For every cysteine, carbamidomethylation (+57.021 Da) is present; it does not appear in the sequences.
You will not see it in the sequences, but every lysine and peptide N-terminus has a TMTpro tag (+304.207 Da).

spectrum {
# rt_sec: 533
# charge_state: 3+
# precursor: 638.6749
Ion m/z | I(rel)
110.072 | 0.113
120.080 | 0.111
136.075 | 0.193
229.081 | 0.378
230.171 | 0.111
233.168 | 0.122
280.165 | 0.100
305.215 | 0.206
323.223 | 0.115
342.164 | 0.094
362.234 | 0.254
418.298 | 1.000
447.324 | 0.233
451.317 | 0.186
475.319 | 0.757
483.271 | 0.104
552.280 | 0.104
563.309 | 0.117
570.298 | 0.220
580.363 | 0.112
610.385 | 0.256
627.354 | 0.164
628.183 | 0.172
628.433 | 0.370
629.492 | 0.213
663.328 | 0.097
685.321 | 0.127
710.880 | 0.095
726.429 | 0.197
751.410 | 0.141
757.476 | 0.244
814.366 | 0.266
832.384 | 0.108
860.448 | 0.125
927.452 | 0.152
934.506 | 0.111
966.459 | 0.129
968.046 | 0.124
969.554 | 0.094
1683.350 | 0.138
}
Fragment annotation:
mz,ion
305.215,whole tag
418.298,b1
483.271,y4
570.298,y5
628.433,b3
685.321,y6
757.476,b4
814.366,y7
927.452,y8
969.554,b6-H2O
Call: LPIEETLEDSPQT[Dehydrated]R [80%]; alternatively LPIEETLEDS[Dehydrated]PQTR [5%]
Protein match: DCC-interacting protein 13-alpha (APPL1, Q9UKG1) | Observed mass: 1913.003 Da

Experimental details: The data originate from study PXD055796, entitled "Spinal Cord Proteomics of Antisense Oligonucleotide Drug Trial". Taxonomy: Homo sapiens. The proteins had been digested by trypsin. Data were collected with HCD fragmentation on Orbitrap Astral.